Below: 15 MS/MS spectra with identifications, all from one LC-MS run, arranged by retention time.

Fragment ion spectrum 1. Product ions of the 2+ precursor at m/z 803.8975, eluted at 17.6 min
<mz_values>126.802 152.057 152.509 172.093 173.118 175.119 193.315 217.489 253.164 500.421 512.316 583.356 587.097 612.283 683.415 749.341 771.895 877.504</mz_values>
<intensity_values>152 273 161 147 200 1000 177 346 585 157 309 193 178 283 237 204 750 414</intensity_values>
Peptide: IRLEAQM[Oxidation]HGGGHER - 0.90
Modified residues: oxidation on M7 | Share of listed intensity explained: 58% | Protein: Cysteine desulfurase IscS (iscS, B4EZU8) | Location: 224-237 | Residues the ladder does not order: I1-E4, Q6-M7, G9-E13
Fragment annotation: 175.119 is y1, 253.164 is b2-NH3, 512.316 is b4, 583.356 is b5, 612.283 is y6, 749.341 is y7, 771.895 is p-CH4SO++

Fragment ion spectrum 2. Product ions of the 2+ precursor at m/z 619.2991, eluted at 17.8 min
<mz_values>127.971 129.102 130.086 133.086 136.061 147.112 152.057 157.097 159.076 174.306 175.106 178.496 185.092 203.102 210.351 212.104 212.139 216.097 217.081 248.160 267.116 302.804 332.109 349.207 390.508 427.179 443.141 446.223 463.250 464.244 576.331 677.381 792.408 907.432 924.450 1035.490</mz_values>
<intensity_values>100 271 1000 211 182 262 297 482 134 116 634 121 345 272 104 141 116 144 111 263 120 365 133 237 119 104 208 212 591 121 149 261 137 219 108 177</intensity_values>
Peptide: TTQDDTINTTK - 0.99
Modified residues: none | Share of listed intensity explained: 63% | Protein: Conjugal transfer protein (pilX10, B1VJ55) | Location: 87-97 | Residues the ladder does not order: none
Fragment annotation: 129.102 is y1-H2O, 130.086 is y1-NH3, 147.112 is y1, 175.106 is a2, 185.092 is b2-H2O, 203.102 is b2, 216.097 is NT internal, 217.081 is DT internal, 248.160 is y2, 332.109 is DDT internal, 349.207 is y3, 446.223 is y4-NH3, 463.250 is y4, 576.331 is y5, 677.381 is y6, 792.408 is y7, 907.432 is y8, 1035.490 is y9

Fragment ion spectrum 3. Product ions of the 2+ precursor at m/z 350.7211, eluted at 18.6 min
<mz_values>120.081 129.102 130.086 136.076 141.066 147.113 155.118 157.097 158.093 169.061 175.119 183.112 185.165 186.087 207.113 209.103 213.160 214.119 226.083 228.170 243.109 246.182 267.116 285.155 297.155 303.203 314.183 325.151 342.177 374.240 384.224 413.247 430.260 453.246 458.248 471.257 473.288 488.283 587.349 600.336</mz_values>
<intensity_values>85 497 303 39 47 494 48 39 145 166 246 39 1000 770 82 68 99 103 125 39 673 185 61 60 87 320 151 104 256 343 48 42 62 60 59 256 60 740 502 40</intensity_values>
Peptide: LVNAGVK - 0.99
Modified residues: none | Share of listed intensity explained: 80% | Protein: Ribosomal protein uS12 methylthiotransferase RimO (rimO, B4F137) | Location: 181-187 | Residues the ladder does not order: none
Fragment annotation: 129.102 is y1-H2O, 130.086 is y1-NH3, 147.113 is y1, 157.097 is GV internal, 158.093 is NA-CO internal, 185.165 is a2, 186.087 is NA internal, 213.160 is b2, 214.119 is VN internal, 228.170 is y2-H2O, 243.109 is NAG internal, 246.182 is y2, 285.155 is VNA internal, 303.203 is y3, 342.177 is VNAG internal, 374.240 is y4, 471.257 is y5-NH3, 488.283 is y5, 587.349 is y6

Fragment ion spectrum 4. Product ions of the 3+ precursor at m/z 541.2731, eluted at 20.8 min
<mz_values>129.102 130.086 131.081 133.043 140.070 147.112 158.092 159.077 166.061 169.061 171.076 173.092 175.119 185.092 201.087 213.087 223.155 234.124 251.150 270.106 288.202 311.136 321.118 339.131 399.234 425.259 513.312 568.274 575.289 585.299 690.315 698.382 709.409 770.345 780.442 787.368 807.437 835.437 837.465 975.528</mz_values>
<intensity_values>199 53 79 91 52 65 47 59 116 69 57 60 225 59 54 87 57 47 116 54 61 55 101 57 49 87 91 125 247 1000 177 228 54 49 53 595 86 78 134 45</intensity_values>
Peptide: RLEADIHPDNQASR - 0.99
Modified residues: none | Share of listed intensity explained: 68% | Protein: Acetyltransferase (PMI2916, B4EZL8) | Location: 130-143 | Residues the ladder does not order: R1-E3, A4-D5, N10-S13
Fragment annotation: 131.081 is AS-CO internal, 158.092 is y1-NH3, 159.077 is AS internal, 173.092 is EA-CO internal, 175.119 is y1, 185.092 is PD-CO internal, 201.087 is EA internal, 213.087 is PD internal, 223.155 is IH-CO internal, 251.150 is IH internal, 399.234 is b3, 568.274 is b5-NH3, 575.289 is y5, 585.299 is b5, 690.315 is y6, 698.382 is b6, 770.345 is y7-NH3, 787.368 is y7, 835.437 is b7
Apparently also in the isolation window: EGTSAETC[Carbamidomethyl]STC[Carbamidomethyl]HGAGQVHLR [z=4] - 288.202 is y2, 425.259 is y3, 709.409 is y6, 780.442 is y7, 837.465 is y8

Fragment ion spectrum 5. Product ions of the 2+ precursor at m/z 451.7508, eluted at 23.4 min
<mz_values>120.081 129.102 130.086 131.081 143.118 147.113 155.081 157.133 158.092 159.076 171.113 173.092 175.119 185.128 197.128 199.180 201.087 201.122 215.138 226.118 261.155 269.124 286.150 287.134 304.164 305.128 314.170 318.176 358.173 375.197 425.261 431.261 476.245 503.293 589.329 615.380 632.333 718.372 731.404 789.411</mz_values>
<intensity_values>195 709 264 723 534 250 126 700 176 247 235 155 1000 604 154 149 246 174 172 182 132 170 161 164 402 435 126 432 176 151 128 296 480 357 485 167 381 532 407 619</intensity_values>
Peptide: IAEITAER - 0.99
Modified residues: none | Share of listed intensity explained: 50% | Protein: Tripeptide aminopeptidase (I3679_009910, A0ABD5LWR0) | Location: 107-114 | Residues the ladder does not order: none
Fragment annotation: 155.081 is TA-H2O internal, 157.133 is a2, 158.092 is y1-NH3, 173.092 is TA internal, 175.119 is y1, 185.128 is b2, 197.128 is IT-H2O internal, 201.087 is AE internal, 215.138 is IT internal, 286.150 is y2-H2O, 287.134 is y2-NH3, 304.164 is y2, 314.170 is b3, 358.173 is y3-NH3, 375.197 is y3, 476.245 is y4, 589.329 is y5, 718.372 is y6, 789.411 is y7

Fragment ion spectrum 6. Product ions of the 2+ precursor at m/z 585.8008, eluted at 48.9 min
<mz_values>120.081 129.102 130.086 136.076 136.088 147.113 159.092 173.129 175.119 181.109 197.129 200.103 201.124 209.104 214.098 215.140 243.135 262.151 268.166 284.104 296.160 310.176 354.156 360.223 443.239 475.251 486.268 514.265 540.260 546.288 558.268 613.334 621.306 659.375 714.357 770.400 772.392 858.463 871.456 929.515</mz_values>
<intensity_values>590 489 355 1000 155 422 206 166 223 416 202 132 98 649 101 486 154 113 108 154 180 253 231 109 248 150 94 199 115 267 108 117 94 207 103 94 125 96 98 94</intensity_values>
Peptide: HAYSVVGFYK - 0.99
Modified residues: none | Share of listed intensity explained: 55% | Protein: Outer membrane protein (PMI0044, B4F2Y0) | Location: 216-225 | Residues the ladder does not order: H1-A2, Y3-V5
Fragment annotation: 120.081 is Imm-F, 129.102 is y1-H2O, 130.086 is y1-NH3, 136.076 is Imm-Y, 147.113 is y1, 181.109 is a2, 209.104 is b2, 310.176 is y2, 354.156 is b3-H2O, 514.265 is y4, 540.260 is b5-H2O, 558.268 is b5, 613.334 is y5, 714.357 is b7
Apparently also in the isolation window: ELAAQIADNVK [z=2] - 243.135 is b2, 360.223 is y3, 475.251 is y4, 546.288 is y5, 659.375 is y6, 858.463 is y8

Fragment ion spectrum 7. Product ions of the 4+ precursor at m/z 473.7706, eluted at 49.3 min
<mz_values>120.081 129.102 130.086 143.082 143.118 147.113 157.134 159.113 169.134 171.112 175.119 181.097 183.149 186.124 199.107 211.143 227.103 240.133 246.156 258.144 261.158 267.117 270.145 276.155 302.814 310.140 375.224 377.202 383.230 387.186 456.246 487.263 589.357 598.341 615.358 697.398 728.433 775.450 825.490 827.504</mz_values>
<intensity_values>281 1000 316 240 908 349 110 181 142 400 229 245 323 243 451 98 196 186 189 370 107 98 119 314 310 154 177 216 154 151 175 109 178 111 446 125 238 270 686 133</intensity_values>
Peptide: AATPEGELGKLPLGSRPAK - 0.90
Modified residues: none | Share of listed intensity explained: 32% | Protein: Phosphoenolpyruvate carboxylase (ppc, B4F183) | Location: 683-701 | Residues the ladder does not order: T3-L11, G14-A18
Fragment annotation: 129.102 is y1-H2O, 130.086 is y1-NH3, 143.082 is b2, 147.113 is y1, 270.145 is ATP internal, 615.358 is y6, 728.433 is y7, 825.490 is y8
Apparently also in the isolation window: GLSVTIVEK [z=2] - 171.112 is b2, 258.144 is b3, 276.155 is y2, 375.224 is y3, 589.357 is y5, 775.450 is y7

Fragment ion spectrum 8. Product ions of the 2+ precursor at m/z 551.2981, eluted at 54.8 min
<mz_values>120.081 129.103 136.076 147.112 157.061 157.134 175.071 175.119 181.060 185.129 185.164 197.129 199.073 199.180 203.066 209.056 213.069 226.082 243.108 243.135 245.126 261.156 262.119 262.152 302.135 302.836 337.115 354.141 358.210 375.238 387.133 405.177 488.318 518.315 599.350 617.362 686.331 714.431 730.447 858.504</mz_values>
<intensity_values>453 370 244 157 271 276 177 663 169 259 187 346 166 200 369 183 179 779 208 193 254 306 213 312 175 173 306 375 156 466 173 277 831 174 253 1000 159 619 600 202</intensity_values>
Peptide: ENQLEILSR - 0.99
Modified residues: none | Share of listed intensity explained: 49% | Protein: Chromosome partition protein (mukB, B4ET39) | Location: 784-792 | Residues the ladder does not order: E1-N2
Fragment annotation: 175.119 is y1, 226.082 is b2-H2O, 243.108 is NQ internal, 243.135 is LE internal, 245.126 is y2-NH3, 262.152 is y2, 354.141 is b3-H2O, 358.210 is y3-NH3, 375.238 is y3, 488.318 is y4, 599.350 is y5-H2O, 617.362 is y5, 730.447 is y6, 858.504 is y7

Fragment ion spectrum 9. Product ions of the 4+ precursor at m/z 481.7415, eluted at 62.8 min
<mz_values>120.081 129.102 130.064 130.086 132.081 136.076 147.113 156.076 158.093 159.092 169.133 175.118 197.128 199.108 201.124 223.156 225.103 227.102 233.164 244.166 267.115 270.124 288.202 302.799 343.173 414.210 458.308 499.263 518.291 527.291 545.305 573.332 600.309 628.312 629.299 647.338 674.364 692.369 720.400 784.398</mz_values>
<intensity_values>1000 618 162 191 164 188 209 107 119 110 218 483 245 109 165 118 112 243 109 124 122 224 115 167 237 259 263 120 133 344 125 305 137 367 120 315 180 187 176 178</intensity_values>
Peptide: EWLDKEPELHEETLR - 0.90
Modified residues: none | Share of listed intensity explained: 16% | Protein: Protein translocase subunit SecA (secA, B4F102) | Location: 722-736 | Residues the ladder does not order: E1-L9, E12-T13
Fragment annotation: 158.093 is y1-NH3, 159.092 is Imm-W, 175.118 is y1, 288.202 is y2, 518.291 is y4, 647.338 is y5, 784.398 is y6
Apparently also in the isolation window: RADAIFIEELHK [z=3] - 147.113 is y1, 343.173 is b3, 414.210 is b4, 527.291 is b5, 674.364 is b6

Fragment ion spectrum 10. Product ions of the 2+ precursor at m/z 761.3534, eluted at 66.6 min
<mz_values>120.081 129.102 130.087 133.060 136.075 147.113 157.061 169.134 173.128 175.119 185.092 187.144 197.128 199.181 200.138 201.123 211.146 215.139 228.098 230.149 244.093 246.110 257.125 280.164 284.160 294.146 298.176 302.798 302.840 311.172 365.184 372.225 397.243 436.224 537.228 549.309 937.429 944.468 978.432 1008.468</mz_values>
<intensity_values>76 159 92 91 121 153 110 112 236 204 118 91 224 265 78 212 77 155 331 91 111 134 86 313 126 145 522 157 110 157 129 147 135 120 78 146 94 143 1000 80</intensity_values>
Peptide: SSAANIPVNMAMC[Carbamidomethyl]R - 0.90
Modified residues: carbamidomethylation on C13 | Share of listed intensity explained: 30% | Protein: Serine/threonine transporter SstT (sstT, B4EXQ1) | Location: 265-278 | Residues the ladder does not order: S1-A3, A4-I6, P7-M10, A11-C13
Fragment annotation: 157.061 is b2-H2O, 175.119 is y1, 228.098 is b3-H2O, 246.110 is b3, 257.125 is AAN internal, 311.172 is PVN internal, 537.228 is y4, 978.432 is y8
Apparently also in the isolation window: LTTVVADTGDIAAM[Oxidation]K [z=2] - 147.113 is y1, 215.139 is b2, 294.146 is y2, 365.184 is y3, 436.224 is y4, 549.309 is y5, 937.429 is y9, 1008.468 is y10

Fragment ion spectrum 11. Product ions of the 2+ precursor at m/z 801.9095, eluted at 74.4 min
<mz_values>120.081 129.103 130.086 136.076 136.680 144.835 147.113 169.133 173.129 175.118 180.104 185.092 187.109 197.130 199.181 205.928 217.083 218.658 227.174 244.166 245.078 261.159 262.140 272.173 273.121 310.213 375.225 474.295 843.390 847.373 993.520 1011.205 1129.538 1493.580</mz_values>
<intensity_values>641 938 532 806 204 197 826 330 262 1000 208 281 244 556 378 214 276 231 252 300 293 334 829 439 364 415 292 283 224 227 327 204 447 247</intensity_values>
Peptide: TGNLSHGVFTDVLDK - 0.90
Modified residues: none | Share of listed intensity explained: 40% | Protein: S-adenosylmethionine:tRNA ribosyltransferase-isomerase (queA, B4EU12) | Location: 35-49 | Residues the ladder does not order: T1-N3, L4-H6, G7-D11
Fragment annotation: 120.081 is Imm-F, 129.103 is y1-H2O, 130.086 is y1-NH3, 147.113 is y1, 262.140 is y2, 273.121 is b3, 375.225 is y3, 474.295 is y4, 993.520 is y9, 1129.538 is b11

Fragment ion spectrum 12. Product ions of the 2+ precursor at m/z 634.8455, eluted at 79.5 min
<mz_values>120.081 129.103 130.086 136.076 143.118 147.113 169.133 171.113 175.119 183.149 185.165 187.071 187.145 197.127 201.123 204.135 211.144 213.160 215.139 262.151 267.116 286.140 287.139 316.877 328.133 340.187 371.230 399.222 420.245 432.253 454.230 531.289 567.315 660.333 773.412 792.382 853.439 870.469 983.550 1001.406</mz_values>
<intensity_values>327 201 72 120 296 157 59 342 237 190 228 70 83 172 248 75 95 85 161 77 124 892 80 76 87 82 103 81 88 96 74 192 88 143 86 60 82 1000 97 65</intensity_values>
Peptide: VADIPLENIER - 0.99
Modified residues: none | Share of listed intensity explained: 61% | Protein: guanosine-3',5'-bis(diphosphate) 3'-diphosphatase (spoT, B4EZA4) | Location: 500-510 | Residues the ladder does not order: V1-A2, N8-E10
Fragment annotation: 143.118 is a2, 171.113 is b2, 175.119 is y1, 183.149 is IP-CO internal, 187.071 is AD internal, 211.144 is IP internal, 286.140 is b3, 287.139 is y2-NH3, 340.187 is PLE internal, 371.230 is a4, 399.222 is b4, 454.230 is PLEN internal, 531.289 is y4, 567.315 is PLENI internal, 660.333 is y5, 773.412 is y6, 853.439 is y7-NH3, 870.469 is y7, 983.550 is y8

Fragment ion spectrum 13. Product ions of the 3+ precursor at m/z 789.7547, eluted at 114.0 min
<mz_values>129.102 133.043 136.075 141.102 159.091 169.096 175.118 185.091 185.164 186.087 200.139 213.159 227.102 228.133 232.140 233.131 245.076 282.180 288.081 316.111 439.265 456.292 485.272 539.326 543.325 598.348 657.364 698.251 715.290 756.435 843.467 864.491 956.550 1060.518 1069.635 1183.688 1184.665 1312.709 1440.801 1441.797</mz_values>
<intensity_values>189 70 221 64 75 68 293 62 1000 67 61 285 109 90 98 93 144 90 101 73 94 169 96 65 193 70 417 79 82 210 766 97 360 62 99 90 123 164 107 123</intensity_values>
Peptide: IVGDDEANIKENLISVNSPIAR - 0.99
Modified residues: none | Share of listed intensity explained: 75% | Protein: Transcription elongation factor GreA (greA, B4F2B0) | Location: 107-128 | Residues the ladder does not order: I1-V2, G3-I9, E11-N12, P19-A21
Fragment annotation: 175.118 is y1, 185.091 is SP internal, 185.164 is a2, 186.087 is AN internal, 200.139 is NI-CO internal, 213.159 is b2, 228.133 is NI internal, 245.076 is DE internal, 282.180 is PIA internal, 288.081 is GDD internal, 316.111 is DEA internal, 439.265 is y4-NH3, 456.292 is y4, 485.272 is NIKE internal, 543.325 is y5, 657.364 is y6, 756.435 is y7, 843.467 is y8, 956.550 is y9, 1069.635 is y10, 1312.709 is y12, 1440.801 is y13, 1441.797 is y13 M+1

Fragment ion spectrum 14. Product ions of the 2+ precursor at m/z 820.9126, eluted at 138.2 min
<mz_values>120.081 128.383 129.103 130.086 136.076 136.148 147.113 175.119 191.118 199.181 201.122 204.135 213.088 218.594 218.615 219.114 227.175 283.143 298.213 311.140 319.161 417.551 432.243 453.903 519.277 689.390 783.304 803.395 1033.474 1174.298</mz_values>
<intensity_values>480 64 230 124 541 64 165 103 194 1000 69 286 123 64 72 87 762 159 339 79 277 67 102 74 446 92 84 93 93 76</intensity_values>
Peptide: LIAFYDDNGISIDGK - 0.99
Modified residues: none | Share of listed intensity explained: 86% | Protein: Transketolase (tktA, B4EUH6) | Location: 178-192 | Residues the ladder does not order: F4-Y5, D6-N8, G9-I10
Fragment annotation: 120.081 is Imm-F, 129.103 is y1-H2O, 130.086 is y1-NH3, 136.076 is Imm-Y, 147.113 is y1, 191.118 is AF-CO internal, 199.181 is a2, 201.122 is IS internal, 204.135 is y2, 219.114 is AF internal, 227.175 is b2, 283.143 is FY-CO internal, 298.213 is b3, 311.140 is FY internal, 319.161 is y3, 432.243 is y4, 519.277 is y5, 689.390 is y7, 1033.474 is y10

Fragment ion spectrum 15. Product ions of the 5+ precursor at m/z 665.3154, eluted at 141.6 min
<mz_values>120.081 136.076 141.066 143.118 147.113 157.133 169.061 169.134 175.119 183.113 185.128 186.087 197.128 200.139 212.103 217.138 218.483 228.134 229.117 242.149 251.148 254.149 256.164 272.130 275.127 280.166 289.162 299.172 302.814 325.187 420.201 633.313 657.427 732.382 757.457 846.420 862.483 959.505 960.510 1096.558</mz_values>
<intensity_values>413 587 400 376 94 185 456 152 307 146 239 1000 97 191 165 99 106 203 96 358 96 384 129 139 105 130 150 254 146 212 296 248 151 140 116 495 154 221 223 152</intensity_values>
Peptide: ANLAGLMDGYFHHEADIEGGQHLNVNVMNR - 0.90
Modified residues: none | Share of listed intensity explained: 67% | Protein: Formate acetyltransferase (pflB, B4EV98) | Location: 684-713 | Residues the ladder does not order: A1-N2, A4-Q21, N26-V27
Fragment annotation: 120.081 is Imm-F, 136.076 is Imm-Y, 157.133 is LA-CO internal, 169.061 is b2-NH3, 175.119 is y1, 185.128 is LA internal, 186.087 is b2, 200.139 is NL-CO internal, 228.134 is NL internal, 229.117 is DI internal, 242.149 is LAG internal, 251.148 is HL internal, 275.127 is HH internal, 289.162 is y2, 299.172 is b3, 420.201 is y3, 633.313 is y5, 732.382 is y6, 846.420 is y7, 959.505 is y8, 960.510 is y8 M+1, 1096.558 is y9

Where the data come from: The study covers Candida albicans and Proteus mirabilis HI4320. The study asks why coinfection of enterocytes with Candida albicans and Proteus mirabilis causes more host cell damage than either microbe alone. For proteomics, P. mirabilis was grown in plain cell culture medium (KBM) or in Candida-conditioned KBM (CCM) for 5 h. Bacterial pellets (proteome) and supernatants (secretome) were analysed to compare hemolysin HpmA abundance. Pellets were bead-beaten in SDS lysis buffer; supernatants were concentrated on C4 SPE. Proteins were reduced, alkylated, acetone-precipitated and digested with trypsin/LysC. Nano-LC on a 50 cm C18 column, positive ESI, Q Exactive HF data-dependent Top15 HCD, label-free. Experimental condition: strain: HI4320; medium: KBM cell culture medium; treatment: none (unconditioned medium); time: 5 h. Enzymatic digestion was performed using trypsin. The mass spectrometer used for acquisition was Q Exactive HF.